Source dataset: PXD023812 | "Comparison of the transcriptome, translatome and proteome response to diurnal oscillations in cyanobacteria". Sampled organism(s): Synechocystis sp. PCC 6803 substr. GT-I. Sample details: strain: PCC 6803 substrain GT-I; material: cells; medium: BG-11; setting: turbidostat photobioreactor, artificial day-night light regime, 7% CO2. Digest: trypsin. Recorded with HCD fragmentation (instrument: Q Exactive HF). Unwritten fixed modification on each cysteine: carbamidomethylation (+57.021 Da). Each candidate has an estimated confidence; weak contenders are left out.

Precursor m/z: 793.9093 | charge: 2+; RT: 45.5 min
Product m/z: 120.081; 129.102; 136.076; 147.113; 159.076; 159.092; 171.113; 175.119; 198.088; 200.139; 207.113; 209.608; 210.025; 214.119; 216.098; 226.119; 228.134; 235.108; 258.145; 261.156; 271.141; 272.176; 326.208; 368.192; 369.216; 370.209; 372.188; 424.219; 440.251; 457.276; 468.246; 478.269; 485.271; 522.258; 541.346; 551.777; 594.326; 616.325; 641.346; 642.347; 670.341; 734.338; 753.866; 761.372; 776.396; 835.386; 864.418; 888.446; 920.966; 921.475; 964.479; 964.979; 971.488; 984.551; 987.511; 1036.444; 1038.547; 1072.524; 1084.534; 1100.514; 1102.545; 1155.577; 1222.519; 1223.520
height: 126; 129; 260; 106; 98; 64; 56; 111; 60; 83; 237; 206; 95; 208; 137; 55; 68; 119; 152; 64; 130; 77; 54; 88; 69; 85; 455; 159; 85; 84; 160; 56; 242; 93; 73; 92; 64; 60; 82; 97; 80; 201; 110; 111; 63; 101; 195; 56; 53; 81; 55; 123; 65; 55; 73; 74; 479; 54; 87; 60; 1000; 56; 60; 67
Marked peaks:
m/z 1102.545: y10
m/z 1038.547: y10-CH4SO
m/z 372.188: b4
m/z 485.271: b5
m/z 734.338: y6
m/z 468.246: b5-NH3
m/z 258.145: b3
m/z 129.102: y1-H2O
m/z 147.113: y1
m/z 835.386: y7
m/z 159.076: b2
m/z 522.258: y4
m/z 551.777: y10^2
m/z 1084.534: y10-H2O
m/z 457.276: a5
m/z 670.341: y6-CH4SO
m/z 369.216: internal-PGLT
Assignment: SAVNIPGLTPDVM(ox)EK, near certain, 99%
Mass error: +1.2 ppm
Intensity explained: 45%
Cleavages seen: 8 of 14
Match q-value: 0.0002
Precursor neutral mass: 1585.804 Da
Order not fixed by the main ion series: S1-A2, P6-L8, P10-D11, V12-E14